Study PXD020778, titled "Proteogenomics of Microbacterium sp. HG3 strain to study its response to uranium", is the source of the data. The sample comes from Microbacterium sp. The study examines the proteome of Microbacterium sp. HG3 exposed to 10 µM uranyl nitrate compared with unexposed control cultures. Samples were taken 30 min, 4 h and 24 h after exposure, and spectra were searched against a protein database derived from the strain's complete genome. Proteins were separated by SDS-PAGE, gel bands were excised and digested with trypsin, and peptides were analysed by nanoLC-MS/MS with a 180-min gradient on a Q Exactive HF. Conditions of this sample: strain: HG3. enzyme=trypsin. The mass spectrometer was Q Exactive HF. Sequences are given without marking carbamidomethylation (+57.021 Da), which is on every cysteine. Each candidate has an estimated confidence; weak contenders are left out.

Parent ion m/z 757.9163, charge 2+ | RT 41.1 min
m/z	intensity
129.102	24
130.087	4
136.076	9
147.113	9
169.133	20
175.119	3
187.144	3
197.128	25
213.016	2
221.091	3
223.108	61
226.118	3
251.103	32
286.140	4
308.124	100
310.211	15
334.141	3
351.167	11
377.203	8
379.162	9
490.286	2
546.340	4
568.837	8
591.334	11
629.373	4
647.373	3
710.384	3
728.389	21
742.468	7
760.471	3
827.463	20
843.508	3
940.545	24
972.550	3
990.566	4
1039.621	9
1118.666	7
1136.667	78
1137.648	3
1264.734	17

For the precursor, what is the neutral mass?
1513.818 Da, obtained as 2 × (m/z − 1.00728).

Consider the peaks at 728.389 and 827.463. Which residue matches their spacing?
The peaks are 99.074 apart, matching valine (V) with residue mass 99.068.

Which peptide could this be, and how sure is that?
SYGAPVIVHTITEK
Reliability: 99%
Competing matches: none in contention

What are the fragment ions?
308.124 b3
1136.667 y10
223.108 a2
251.103 b2
197.128 int(PV)
129.102 y1-H2O
940.545 y8
728.389 y6
827.463 y7
169.133 int(PV-CO)
1264.734 y12
310.211 int(PVI)
591.334 y5
351.167 a4
147.113 y1
136.076 immonium Y
1039.621 y9
379.162 b4
377.203 y3
568.837 y10 2+
1118.666 y10-H2O
546.340 int(PVIVH)
130.087 y1-NH3
226.118 int(GAP)
221.091 int(YG)
710.384 y6-H2O
490.286 y4

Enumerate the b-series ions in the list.
b2, b3 and b4.

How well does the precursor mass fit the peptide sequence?
Error +2.6 ppm vs. calculated m/z 757.9143.

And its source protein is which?
1-deoxy-D-xylulose-5-phosphate synthase (dxs2, A0A4Y4B5Q2, Microbacterium maritypicum), residues 270 to 283 (shared; other genes: 1).